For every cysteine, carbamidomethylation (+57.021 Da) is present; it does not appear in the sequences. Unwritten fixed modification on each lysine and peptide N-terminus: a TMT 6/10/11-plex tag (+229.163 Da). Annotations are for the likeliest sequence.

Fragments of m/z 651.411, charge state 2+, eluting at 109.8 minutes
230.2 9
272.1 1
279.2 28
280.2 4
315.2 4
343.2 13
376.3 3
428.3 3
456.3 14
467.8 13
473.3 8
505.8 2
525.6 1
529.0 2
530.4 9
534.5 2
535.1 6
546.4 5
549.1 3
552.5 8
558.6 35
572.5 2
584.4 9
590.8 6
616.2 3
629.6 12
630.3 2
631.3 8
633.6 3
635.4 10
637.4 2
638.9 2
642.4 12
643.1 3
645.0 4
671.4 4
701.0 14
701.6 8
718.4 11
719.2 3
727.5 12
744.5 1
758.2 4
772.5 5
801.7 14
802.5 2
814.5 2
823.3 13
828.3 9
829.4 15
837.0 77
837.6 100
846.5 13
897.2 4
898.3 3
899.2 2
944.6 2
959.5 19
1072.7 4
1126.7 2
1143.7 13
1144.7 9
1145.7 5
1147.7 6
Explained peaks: y1 (376.3), y2 (473.3), y3 (530.4), y4 (631.3), y5 (718.4), y6 (846.5), y7 (959.5), b1 (343.2), b2 (456.3), b3 (584.4), b4 (671.4), b5 (772.5), a1 (315.2), a2 (428.3), b6 or y6-NH3 (829.4), parent-H2O 2+ (642.4)
Sequence: LIQSTGPK
Posterior probability: 99%
Mods: only the fixed ones | Bonds covered: 7 of 7 | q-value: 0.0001 | Source protein: StAR-related lipid transfer domain containing 10 (Stard10, Q5BJN1) | Residues: 247-254 | Species: Rattus norvegicus | Cleavage: one end was not made by the enzyme

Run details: Derived from Rattus norvegicus. For digestion, trypsin was used. The mass spectrometer used was Orbitrap Fusion Lumos, with CID as the fragmentation method. The fragment scans are low resolution (about ±0.5 m/z).